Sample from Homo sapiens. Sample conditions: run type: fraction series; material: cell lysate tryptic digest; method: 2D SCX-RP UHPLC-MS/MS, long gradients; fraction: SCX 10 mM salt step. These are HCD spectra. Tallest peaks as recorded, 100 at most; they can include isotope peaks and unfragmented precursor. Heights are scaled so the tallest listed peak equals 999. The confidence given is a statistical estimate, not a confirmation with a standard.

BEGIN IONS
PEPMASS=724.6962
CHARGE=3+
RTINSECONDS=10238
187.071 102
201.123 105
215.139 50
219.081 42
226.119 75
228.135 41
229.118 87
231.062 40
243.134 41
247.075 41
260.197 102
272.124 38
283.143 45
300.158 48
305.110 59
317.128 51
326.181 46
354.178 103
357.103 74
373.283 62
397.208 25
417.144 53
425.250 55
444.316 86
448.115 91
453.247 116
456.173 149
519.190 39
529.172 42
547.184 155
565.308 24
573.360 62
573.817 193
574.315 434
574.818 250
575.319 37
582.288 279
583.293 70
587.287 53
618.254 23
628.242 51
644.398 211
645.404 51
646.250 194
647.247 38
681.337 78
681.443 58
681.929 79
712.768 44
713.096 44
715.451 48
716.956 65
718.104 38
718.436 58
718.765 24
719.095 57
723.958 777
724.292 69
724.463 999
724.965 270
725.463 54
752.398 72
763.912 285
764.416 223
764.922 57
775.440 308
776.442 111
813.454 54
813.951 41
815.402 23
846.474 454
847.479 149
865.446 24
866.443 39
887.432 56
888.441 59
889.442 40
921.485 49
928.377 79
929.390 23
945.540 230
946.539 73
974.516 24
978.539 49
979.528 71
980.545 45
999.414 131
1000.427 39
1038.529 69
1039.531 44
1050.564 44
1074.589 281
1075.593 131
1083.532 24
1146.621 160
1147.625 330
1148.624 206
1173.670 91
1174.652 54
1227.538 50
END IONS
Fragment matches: 260.20 -> y2 +IK, 373.28 -> y3 +L, 444.32 -> y4 +A, 573.36 -> y5 +E, 644.40 -> y6 +A, 775.44 -> y7 +M, 846.47 -> y8 +A, 945.54 -> y9 +V, 1074.59 -> y10 +E, 1173.67 -> y11 +V, 763.91 -> y16++, 813.45 -> y17++ +V, 231.06 -> b2 +DD, 448.12 -> b4 +GC[+57.0215], 547.18 -> b5 +V, 646.25 -> b6 +V, 928.38 -> b10, 999.41 -> b11 +A, 1227.54 -> b13 +VE, 529.17 -> b5-H2O, 628.24 -> b6-H2O, 519.19 -> a5, 618.25 -> a6, 226.12 -> int PGA, 228.14 -> int GAV, 272.12 -> int AEA, 283.14 -> int PGAG, 300.16 -> int AVE, 317.13 -> int GC[+57.0215]V, 354.18 -> int PGAGA, 453.25 -> int PGAGAV, 645.40 -> y6 isotope, 764.42 -> y16++ isotope, 764.92 -> y16++ 2nd isotope, 776.44 -> y7 isotope, 813.95 -> y17++ isotope, 847.48 -> y8 isotope, 946.54 -> y9 isotope, 1075.59 -> y10 isotope
Peptide call: DDGC[+57.0215]VVPGAGAVEVAMAEALIK
How sure: 99%
Mods: carbamidomethylation on C4
Calculated monoisotopic mass: 2171.0602 Da
Error: +3.0 ppm
Explained intensity: 40%
Backbone bonds with an ion: 15 of 21
Protein match: T-complex protein 1 subunit zeta (CCT6A, P40227)
Protein's organism: Homo sapiens
Measured neutral mass: 2171.067 Da
Residues whose order the peaks leave open: G3-C4, P7-G10, I21-K22